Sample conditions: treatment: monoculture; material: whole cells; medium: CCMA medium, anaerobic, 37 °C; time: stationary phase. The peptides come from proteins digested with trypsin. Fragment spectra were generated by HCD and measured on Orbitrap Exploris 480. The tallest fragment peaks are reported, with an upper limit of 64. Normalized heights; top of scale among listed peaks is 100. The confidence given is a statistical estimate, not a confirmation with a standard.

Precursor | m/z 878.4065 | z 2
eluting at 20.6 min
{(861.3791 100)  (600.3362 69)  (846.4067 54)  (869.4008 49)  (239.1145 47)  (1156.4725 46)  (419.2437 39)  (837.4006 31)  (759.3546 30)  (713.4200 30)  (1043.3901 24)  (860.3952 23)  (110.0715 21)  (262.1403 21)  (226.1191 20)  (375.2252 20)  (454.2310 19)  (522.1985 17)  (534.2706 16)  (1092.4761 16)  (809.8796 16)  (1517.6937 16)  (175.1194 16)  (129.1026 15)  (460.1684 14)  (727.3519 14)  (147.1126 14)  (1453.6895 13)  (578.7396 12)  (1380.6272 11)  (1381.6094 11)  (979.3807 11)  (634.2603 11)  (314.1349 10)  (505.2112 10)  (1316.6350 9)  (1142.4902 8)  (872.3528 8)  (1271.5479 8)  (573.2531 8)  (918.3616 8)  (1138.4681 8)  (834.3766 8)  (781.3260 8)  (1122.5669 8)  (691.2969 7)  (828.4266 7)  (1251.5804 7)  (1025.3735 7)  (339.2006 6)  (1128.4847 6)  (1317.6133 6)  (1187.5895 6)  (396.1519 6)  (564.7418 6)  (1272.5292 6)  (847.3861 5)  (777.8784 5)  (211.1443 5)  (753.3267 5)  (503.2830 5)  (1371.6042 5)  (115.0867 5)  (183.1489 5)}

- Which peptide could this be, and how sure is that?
  HTHEEFM[Oxidation]DLPQIDK (99%)

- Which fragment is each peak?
  imm(H) = 110.0715, y(1)-H2O = 129.1026, y(1) = 147.1126, int LP-CO = 183.1489, int LP = 211.1443, int PQ = 226.1191, b(2) = 239.1145, y(2) = 262.1403, int LPQ = 339.2006, y(3) = 375.2252, int HEE = 396.1519, int DLPQ = 454.2310, y(4) = 503.2830, b(4) = 505.2112, b(8)²⁺ = 522.1985, b(9)²⁺ = 578.7396, y(5) = 600.3362, b(5) = 634.2603, b(11)²⁺ = 691.2969, y(6) = 713.4200, y(12)-CH4SO²⁺ = 727.3519, y(12)²⁺ = 759.3546, y(13)-CH4SO²⁺ = 777.8784, b(6) = 781.3260, y(13)²⁺ = 809.8796, parent-CH4SO²⁺ = 846.4067, parent-H2O²⁺ = 869.4008, b(8)-H2O = 1025.3735, b(8) = 1043.3901, b(9)-CH4SO = 1092.4761, a(9) = 1128.4847, b(9)-H2O = 1138.4681, b(9) = 1156.4725, y(10)-CH4SO = 1187.5895, y(10) = 1251.5804, y(11)-CH4SO = 1316.6350, y(11) = 1380.6272, y(12)-CH4SO = 1453.6895, y(12) = 1517.6937

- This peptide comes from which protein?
  Tungsten containing formylmethanofuran dehydrogenase, subunit A (fwdA, Q6LXU8, Methanococcus maripaludis), residues 124 to 137.